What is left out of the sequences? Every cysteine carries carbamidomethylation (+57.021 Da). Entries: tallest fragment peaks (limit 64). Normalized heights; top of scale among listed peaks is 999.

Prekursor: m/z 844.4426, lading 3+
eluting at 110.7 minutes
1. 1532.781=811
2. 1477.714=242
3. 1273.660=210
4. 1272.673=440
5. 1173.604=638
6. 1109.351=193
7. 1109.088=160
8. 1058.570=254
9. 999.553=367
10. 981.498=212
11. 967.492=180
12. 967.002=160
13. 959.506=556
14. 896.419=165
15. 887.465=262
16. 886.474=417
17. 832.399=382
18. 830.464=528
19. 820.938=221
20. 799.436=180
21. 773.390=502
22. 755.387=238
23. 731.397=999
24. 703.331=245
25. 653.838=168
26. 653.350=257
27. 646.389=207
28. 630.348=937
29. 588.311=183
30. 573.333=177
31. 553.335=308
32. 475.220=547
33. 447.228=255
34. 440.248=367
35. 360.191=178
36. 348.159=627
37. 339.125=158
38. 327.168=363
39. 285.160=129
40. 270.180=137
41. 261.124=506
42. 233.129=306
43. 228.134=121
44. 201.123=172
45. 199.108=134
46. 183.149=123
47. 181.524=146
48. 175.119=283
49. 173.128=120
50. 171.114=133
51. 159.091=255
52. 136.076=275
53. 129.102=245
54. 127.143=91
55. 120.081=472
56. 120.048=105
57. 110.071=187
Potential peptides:
- SLM(+15.99)VPSAAILPYVDVEVTGPDTLK (confident, 99%)
Modified residues: oxidation on M3
Molecular formula: C114H187N25O37S
Error: -7.1 ppm
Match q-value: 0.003
Protein match: Formin FRM1 (FRM1, S8F5G6)
Residues: 1088-1111
Neutral mass: 2530.306 Da
Residues the ladder does not order: S1-L2, P5-A8, P11-Y12, G19-K24
Labelled peaks: 731.397 y7, 630.348 y6, 1532.781 y14, 1173.604 y11, 348.159 b3, 959.506 y9, 475.220 internal PYVD, 830.464 y8, 261.124 internal PY, 773.390 b8, 1272.673 y12, 886.474 b9, 440.248 internal PSAAI, 999.553 b10, 327.168 internal PSAA, 553.335 internal PSAAIL, 233.129 internal PY-CO, 136.076 immonium Y, 447.228 b4, 1058.570 y10, 129.102 y1-H2O, 703.331 internal PYVDVE, 360.191 internal PYV, 201.123 b2, 173.128 a2

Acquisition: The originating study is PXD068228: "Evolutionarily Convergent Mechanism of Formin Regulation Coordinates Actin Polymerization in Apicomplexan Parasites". The sample was prepared from Toxoplasma gondii ME49. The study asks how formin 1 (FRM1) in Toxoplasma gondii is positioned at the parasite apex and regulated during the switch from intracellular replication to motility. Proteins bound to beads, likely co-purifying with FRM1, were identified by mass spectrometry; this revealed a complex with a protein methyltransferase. Experimental condition: strain: ME49; extract: in-gel tryptic digest. Proteins were subjected to digestion with trypsin. MS instrument: Orbitrap Eclipse.